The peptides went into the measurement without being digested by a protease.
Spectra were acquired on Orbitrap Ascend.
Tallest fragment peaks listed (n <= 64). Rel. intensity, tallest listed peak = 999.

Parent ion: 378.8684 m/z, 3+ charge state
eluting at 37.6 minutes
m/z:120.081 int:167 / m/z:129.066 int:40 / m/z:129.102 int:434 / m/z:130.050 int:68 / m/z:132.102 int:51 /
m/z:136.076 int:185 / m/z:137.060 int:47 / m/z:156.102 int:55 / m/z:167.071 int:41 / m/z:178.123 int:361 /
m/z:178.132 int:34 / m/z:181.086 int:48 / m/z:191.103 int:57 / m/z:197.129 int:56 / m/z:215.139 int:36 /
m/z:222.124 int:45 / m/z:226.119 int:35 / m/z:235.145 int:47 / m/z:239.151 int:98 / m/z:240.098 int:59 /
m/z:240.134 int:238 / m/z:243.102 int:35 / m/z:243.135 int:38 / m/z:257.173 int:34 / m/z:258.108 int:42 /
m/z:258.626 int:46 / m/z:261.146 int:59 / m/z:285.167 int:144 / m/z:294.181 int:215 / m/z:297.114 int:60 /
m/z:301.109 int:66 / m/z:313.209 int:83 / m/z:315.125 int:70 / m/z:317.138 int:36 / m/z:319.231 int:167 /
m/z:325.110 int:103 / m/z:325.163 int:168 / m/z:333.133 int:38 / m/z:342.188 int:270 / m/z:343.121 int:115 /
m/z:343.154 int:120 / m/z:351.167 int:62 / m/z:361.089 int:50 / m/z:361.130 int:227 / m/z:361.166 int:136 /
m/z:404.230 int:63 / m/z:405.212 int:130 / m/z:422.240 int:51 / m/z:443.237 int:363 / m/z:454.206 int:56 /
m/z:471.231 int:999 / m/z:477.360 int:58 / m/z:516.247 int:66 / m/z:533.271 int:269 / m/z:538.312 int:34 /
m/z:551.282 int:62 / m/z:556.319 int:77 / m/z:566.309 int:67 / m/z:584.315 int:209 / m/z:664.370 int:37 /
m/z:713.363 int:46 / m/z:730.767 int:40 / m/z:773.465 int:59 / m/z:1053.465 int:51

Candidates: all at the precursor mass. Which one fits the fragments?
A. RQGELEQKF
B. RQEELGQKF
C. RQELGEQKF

(A)
Matching b and y ions: 9 for A, 5 for B and 6 for C.

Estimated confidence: 0.99
What each peak is:
imm(F)	120.081
a(2)	257.173
b(2)	285.167
y(2)	294.181
b(3)-NH3	325.163
b(3)	342.188
y(3)-H2O	404.230
y(3)-NH3	405.212
y(3)	422.240
a(4)	443.237
b(4)-NH3	454.206
b(4)	471.231
y(4)-H2O	533.271
y(4)	551.282
a(5)	556.319
b(5)-H2O	566.309
b(5)	584.315
y(5)	664.370
b(6)	713.363